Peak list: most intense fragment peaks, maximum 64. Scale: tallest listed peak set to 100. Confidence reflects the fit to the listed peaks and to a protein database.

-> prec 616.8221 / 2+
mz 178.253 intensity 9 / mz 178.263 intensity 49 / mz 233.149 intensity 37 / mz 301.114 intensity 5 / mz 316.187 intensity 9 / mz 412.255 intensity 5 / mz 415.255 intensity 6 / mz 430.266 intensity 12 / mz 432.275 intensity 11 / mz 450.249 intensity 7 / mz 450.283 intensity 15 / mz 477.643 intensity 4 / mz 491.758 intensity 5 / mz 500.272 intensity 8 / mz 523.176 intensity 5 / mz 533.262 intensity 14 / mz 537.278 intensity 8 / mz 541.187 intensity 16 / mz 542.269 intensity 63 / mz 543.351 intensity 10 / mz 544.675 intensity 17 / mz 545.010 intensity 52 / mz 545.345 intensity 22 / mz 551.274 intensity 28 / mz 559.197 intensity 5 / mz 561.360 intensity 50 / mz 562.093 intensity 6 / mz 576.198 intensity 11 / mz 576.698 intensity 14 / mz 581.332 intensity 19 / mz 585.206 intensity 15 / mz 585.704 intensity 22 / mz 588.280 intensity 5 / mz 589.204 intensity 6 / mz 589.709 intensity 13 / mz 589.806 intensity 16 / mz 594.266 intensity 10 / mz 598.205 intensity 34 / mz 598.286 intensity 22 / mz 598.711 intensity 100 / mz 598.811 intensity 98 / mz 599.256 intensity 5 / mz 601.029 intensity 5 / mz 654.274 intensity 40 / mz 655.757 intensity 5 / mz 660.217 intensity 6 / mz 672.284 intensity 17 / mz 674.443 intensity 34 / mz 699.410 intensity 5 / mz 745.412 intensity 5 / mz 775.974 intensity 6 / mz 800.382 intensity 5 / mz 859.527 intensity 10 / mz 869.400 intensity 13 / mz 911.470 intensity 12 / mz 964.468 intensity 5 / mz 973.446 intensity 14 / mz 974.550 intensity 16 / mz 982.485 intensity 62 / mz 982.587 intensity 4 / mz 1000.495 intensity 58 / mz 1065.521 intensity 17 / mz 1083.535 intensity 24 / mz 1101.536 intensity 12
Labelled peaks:
233.149,y2
561.360,y5
674.443,y6
859.527,y8
430.266,y8^2
974.550,y9
559.197,b5
672.284,b6
800.382,b7
1000.495,b9
1101.536,b10
551.274,b10^2
415.255,y4-H2O
543.351,y5-H2O
541.187,b5-H2O
654.274,b6-H2O
869.400,b8-H2O
982.485,b9-H2O
1083.535,b10-H2O
542.269,b10-H2O^2
301.114,int(DGQ)
Assignment: EEDGQLKSLTI [firm]
Modifications: none
Chemical formula: C52H89N13O21
Calculated mass: 1231.6296 Da
Error: +0.0 ppm
From protein: DnaJ homolog subfamily B member 6 (DNAJB6, O75190)
Taxon: Homo sapiens
Measured neutral mass: 1231.630 Da
Order not shown by the fragments: G4-Q5, S8-L9

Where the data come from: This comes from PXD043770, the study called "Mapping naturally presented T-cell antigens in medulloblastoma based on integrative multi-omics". Sample origin: Homo sapiens. Immunopeptidomics atlas of medulloblastoma: HLA class I and class II peptides were immunoprecipitated from tumors of patients and sequenced by LC-MS/MS to find tumor-associated antigens, compared against a benign immunopeptidome database and integrated with transcriptomic and epigenetic data. Each tumor gives HLA class I and, for some, class II eluates, often with repeated injections. Experimental condition: material: brain tumor tissue; clinical group: medulloblastoma; extract: HLA class I immunoprecipitation (W6/32). Take into account that no protease digestion was applied to these peptides. Mass spectrometer Orbitrap Fusion Lumos, fragmentation CID.